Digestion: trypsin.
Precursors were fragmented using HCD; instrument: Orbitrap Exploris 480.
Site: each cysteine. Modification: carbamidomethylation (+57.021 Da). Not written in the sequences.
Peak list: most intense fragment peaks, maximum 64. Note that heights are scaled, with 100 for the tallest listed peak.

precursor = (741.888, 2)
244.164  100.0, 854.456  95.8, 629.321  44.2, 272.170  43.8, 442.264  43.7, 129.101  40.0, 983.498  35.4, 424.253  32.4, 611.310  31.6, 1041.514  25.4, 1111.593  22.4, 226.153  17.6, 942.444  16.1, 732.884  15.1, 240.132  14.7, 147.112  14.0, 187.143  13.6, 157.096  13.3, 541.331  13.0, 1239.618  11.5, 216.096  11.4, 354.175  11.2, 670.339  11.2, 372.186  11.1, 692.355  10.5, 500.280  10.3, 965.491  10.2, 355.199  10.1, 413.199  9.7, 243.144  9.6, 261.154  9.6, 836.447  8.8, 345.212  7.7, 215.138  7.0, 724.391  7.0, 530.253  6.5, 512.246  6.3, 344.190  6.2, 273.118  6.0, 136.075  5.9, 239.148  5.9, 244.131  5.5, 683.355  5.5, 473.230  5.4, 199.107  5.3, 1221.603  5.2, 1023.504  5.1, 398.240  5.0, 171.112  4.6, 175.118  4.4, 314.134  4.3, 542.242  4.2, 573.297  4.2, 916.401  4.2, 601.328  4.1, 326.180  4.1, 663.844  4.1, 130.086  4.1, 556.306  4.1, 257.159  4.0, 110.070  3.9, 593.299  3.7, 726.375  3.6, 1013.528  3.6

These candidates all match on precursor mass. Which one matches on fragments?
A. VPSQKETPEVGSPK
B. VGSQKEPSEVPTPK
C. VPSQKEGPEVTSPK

Selected: B, VGSQKEPSEVPTPK. Matches (b and y ions) = 4 for A, 19 for B and 5 for C.

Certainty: confident, 99%
Peak annotations: {"a2": 129.101, "y1-17": 130.086, "y1": 147.112, "b2": 157.096, "PT-28 internal": 171.112, "PT internal": 199.107, "SQ internal": 216.096, "y2-18": 226.153, "b3": 244.131, "y2": 244.164, "QK internal": 257.159, "GSQ internal": 273.118, "EPS internal": 314.134, "a4": 344.190, "y3": 345.212, "b4-18": 354.175, "b4": 372.186, "PSEV internal": 413.199, "y4-18": 424.253, "y4": 442.264, "SQKE internal": 473.230, "b5": 500.280, "y5": 541.331, "a6": 601.328, "b6-18": 611.310, "b6": 629.321, "y12^2": 663.844, "y13-18^2": 683.355, "y13^2": 692.355, "b7": 726.375, "p-18^2": 732.884, "y8-18": 836.447, "y8": 854.456, "b9": 942.444, "y9-18": 965.491, "y9": 983.498, "b10-18": 1023.504, "b10": 1041.514, "y10": 1111.593, "b12-18": 1221.603, "b12": 1239.618}